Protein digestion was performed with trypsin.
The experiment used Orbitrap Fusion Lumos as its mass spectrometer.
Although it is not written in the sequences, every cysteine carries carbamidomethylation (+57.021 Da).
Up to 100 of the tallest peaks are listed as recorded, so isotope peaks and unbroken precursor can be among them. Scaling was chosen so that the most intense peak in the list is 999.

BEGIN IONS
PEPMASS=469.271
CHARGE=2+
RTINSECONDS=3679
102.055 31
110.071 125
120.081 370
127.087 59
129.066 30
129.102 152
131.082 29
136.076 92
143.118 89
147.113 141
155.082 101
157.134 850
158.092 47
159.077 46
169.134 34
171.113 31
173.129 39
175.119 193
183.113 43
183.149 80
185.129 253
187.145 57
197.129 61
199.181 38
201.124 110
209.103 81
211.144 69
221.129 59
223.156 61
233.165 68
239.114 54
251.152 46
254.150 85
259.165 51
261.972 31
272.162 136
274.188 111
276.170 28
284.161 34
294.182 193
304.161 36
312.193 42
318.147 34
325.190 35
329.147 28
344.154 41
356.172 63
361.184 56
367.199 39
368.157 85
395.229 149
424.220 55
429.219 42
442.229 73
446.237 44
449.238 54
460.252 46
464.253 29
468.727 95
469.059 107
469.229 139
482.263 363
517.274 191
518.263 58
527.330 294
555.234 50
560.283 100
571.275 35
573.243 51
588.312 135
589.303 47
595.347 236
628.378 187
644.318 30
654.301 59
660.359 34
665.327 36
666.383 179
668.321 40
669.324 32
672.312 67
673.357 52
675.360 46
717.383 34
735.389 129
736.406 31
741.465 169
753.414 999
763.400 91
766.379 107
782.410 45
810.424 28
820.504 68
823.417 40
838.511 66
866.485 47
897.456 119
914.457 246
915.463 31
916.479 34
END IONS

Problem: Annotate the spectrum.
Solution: 147.113 y1, 294.182 y2, 395.229 y3, 482.263 y4, 595.347 y5, 666.383 y6, 753.414 y7, 185.129 b2, 272.162 b3, 129.102 y1-H2O, 276.170 y2-H2O, 464.253 y4-H2O, 254.150 b3-H2O, 325.190 b4-H2O, 157.134 a2, 131.082 internal SA-CO, 159.077 internal SA, 173.129 internal LS-CO, 183.113 internal LS-H2O, 201.124 internal LS, 449.238 internal ISTF, 120.081 Imm-F

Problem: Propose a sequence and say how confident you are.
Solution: ALSAISTFK - 99%
Apparently also in the isolation window: VPLTPLAAR (2+), giving 175.119 y1, 197.129 b2, 527.330 y5, 628.378 y6, 741.465 y7, 838.511 y8